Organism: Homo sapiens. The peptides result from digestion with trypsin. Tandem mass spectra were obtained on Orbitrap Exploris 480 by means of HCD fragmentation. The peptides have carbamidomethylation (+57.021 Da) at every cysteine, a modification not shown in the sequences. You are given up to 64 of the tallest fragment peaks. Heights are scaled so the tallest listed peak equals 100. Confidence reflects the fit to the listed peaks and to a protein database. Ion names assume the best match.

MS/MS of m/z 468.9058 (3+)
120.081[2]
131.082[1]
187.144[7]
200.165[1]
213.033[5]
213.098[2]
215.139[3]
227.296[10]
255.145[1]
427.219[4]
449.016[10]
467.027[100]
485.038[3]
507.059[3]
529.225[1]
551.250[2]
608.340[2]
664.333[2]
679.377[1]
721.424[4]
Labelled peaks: 551.250 -> y5; 664.333 -> y6 +I
Leading candidate: IGEAEAAVIEAM(+15.99)GK (low, 60%) / anything else (low, 40%)